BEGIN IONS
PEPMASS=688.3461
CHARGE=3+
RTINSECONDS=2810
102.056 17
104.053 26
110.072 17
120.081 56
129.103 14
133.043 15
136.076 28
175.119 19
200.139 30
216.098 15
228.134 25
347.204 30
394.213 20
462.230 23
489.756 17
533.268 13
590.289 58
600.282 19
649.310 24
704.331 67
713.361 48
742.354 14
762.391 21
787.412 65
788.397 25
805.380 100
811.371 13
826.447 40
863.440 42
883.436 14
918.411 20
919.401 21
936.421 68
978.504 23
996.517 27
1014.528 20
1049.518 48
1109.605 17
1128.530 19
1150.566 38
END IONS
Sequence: YGHELLISTLMTNGADTAR
Conf.: confident
PTMs: none | Precursor mass error: +0.5 ppm | Explained intensity: 57% | Protein match: Serine/threonine-protein phosphatase 6 regulatory ankyrin repeat subunit C (ANKRD52, Q8NB46) | Organism: Homo sapiens | Neutral mass: 2062.016 Da | Stretches of unproven order: Y1-L5, S8-T9, T17-A18
Peak assignments: {"immonium E": 102.056, "immonium M": 104.053, "immonium H": 110.072, "immonium Y": 136.076, "y1": 175.119, "internal TN": 216.098, "y3": 347.204, "y4": 462.230, "y5": 533.268, "y6": 590.289, "b5": 600.282, "y7": 704.331, "b6": 713.361, "y8": 805.380, "b7": 826.447, "y9-H2O": 918.411, "y9-NH3": 919.401, "y9": 936.421, "b9-H2O": 996.517, "b9": 1014.528, "b10-H2O": 1109.605}

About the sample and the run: The sample analysed here came from Homo sapiens. Protease for the digest: trypsin. The peptide ions were fragmented by HCD.